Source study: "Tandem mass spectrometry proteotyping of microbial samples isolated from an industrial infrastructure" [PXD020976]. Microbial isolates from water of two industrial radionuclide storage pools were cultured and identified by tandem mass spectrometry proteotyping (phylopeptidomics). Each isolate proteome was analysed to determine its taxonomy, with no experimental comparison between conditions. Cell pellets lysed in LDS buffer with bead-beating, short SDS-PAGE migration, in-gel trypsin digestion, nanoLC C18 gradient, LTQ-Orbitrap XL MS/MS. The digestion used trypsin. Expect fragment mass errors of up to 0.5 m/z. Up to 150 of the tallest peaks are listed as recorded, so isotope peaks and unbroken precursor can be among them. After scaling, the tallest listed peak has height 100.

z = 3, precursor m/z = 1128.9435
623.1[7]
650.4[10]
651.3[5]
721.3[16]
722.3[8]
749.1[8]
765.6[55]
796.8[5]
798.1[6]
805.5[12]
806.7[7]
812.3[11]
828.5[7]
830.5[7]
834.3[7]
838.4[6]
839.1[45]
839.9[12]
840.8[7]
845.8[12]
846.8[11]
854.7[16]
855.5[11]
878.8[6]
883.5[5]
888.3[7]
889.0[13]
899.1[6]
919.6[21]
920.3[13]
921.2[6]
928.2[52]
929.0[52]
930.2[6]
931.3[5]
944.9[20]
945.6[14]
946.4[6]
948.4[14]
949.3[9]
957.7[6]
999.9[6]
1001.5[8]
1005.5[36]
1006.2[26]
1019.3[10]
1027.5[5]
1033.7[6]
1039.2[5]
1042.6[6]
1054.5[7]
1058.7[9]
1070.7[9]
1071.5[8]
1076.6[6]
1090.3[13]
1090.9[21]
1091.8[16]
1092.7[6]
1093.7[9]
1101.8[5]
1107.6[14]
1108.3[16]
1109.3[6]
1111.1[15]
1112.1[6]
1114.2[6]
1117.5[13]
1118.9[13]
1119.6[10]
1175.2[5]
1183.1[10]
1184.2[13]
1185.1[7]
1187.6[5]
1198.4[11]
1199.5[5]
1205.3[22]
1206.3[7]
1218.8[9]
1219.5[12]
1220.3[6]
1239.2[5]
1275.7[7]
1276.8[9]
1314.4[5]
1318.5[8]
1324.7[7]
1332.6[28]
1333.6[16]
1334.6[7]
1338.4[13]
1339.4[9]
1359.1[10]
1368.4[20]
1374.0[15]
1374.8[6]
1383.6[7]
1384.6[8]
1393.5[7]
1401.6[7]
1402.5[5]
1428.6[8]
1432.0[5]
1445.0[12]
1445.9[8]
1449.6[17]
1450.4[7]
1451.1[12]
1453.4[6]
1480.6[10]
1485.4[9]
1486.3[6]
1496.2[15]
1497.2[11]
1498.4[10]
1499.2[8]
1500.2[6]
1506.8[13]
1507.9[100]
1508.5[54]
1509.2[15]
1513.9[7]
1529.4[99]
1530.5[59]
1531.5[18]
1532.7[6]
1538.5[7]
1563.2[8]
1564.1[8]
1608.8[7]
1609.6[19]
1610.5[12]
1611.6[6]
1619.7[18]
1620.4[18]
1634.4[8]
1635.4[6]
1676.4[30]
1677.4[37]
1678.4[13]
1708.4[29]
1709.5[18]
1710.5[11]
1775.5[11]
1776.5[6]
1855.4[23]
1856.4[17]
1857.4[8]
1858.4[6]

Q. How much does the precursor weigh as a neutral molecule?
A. It comes to 3383.809 Da, via (m/z − 1.00728) × 3.

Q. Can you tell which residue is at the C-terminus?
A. Lysine, K.

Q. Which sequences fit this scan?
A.
#1 ASLVPDSTLKGEANLLVM(ox)PNIDAANIAYNLLK: secure

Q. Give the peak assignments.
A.
- y6, 721.3
- y8, 948.4
- y9, 1019.3
- y11, 1205.3
- y12, 1318.5
- y14, 1529.4
- y15, 1676.4
- y15^2+, 839.1
- y16, 1775.5
- y16^2+, 888.3
- y17^2+, 944.9
- y18^2+, 1001.5
- y19^2+, 1058.7
- y20^2+, 1093.7
- y26^2+, 1401.6
- y28^2+, 1507.9
- y28^3+, 1005.5
- b12, 1198.4
- b14, 1383.6
- b16, 1609.6
- b16^2+, 805.5
- b17^2+, 854.7
- b18^2+, 928.2
- b20^2+, 1033.7
- b24^2+, 1218.8
- b26^2+, 1332.6
- b27^2+, 1368.4
- b28^2+, 1449.6
- b29^2+, 1506.8
- b30^2+, 1563.2
- b31^2+, 1619.7
- b17-H2O^2+, 845.8
- b27-H2O^2+, 1359.1
- y10 or b21^2+, 1090.3
- y6 13C, 722.3
- y8 13C, 949.3
- b12 13C, 1199.5
- y11 13C, 1206.3
- y14 13C, 1530.5
- b16 13C, 1610.5
- y15 13C, 1677.4
- y16 13C, 1776.5